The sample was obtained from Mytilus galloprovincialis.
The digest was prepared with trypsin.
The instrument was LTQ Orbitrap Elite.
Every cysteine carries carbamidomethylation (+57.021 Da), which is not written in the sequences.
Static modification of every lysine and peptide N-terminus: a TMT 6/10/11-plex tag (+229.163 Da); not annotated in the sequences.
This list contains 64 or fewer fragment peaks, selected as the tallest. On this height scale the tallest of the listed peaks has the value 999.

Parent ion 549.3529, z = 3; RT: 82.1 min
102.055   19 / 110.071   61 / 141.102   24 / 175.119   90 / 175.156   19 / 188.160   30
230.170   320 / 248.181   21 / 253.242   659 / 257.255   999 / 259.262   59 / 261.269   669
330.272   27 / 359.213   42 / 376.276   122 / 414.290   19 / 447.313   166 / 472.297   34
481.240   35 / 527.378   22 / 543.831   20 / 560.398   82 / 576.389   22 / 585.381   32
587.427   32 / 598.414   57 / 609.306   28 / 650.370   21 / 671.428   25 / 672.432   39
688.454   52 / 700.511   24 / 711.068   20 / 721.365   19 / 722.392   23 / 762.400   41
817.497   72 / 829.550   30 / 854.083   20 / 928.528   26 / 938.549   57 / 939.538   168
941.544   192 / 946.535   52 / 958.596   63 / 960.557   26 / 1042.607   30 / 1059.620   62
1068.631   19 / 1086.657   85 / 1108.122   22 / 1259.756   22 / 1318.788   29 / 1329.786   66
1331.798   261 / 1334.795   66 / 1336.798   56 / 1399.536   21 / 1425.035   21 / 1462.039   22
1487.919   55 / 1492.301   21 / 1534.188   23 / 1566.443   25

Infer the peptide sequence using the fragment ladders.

A neutral mass of 1645.037 Da follows from the precursor at m/z 549.3529 with charge 3+.

From the C-terminus, the y series, with water plus one proton (19.018) as its origin:
y1 376.276: +357.258 = K(+229.16)
y2 447.313: +71.037 = A
y3 560.398: +113.085 = L/I
y4 688.454: +128.056 = Q
y5 817.497: +129.043 = E
y6 946.535: +129.038 = E
y7 1059.620: +113.085 = L/I
Subtract the last y ion from the whole peptide (MH+): 586.42 = K(+229.16) with the terminal +229.16

b series, read from the N-terminus, beginning at a proton (1.007):
b1 587.427: +586.420 = K(+229.16) with the terminal +229.16
b2 700.511: +113.084 = L/I
b3 829.550: +129.039 = E
b4 958.596: +129.046 = E
b5 1086.657: +128.061 = Q
From the last b ion up to MH+ less water: 541.38 = an open gap

The assignment is KLEEQIAK, and calculation gives its mass as 1645.038 Da. The mass differences alone cannot distinguish L from I.

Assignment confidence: high
Assigned peaks:
102.06,immonium E
230.17,cleaved tag
376.28,y1
447.31,y2
543.83,b5++
560.40,y3
587.43,b1
671.43,y4-NH3
688.45,y4
700.51,b2
817.50,y5
829.55,b3
928.53,y6-H2O
946.54,y6
958.60,b4
1042.61,y7-NH3
1059.62,y7
1068.63,b5-H2O
1086.66,b5